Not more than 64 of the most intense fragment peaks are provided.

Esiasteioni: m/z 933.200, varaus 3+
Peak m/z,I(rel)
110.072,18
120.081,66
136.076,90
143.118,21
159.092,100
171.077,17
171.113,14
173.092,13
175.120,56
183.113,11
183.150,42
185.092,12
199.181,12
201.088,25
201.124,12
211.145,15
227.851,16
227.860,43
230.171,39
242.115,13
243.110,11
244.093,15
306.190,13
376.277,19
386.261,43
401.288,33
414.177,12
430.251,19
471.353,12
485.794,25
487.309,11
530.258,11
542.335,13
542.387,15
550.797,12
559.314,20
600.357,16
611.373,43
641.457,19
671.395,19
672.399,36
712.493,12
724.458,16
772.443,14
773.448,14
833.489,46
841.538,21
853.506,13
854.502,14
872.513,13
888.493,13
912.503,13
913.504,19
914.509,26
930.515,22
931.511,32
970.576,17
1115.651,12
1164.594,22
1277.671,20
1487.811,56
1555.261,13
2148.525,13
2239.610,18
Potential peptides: {"[TMT6plex]-KLAVAEELNIPILSEDGLFDLIR": "60%", "K[TMT6plex]LAVAEELNIPILSEDGLFDLIR": "40%"}
From protein: Replication factor C subunit 1 (Gnf1, P35600)
Identified fragments (best match):
120.081 → imm. F
175.120 → y(1)
230.171 → cleaved tag
401.288 → y(3)
471.353 → b(2)
485.794 → b(7)(2+)
542.335 → b(8)(2+)
542.387 → b(3)
641.457 → b(4)
712.493 → b(5)
833.489 → y(7)
841.538 → b(6)
914.509 → y(16)(2+)
930.515 → y(8)-H2O
970.576 → b(7)
1164.594 → y(10)
1277.671 → y(11)
1487.811 → y(13)

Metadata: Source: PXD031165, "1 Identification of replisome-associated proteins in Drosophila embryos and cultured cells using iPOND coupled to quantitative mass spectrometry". The analysed material came from Drosophila melanogaster. Sample details: extract: iPOND streptavidin pull-down of EdU-labelled nascent chromatin; multiplexed conditions: EdU pulse and thymidine chase replicates. Protein cleavage by trypsin. Fragmentation: HCD.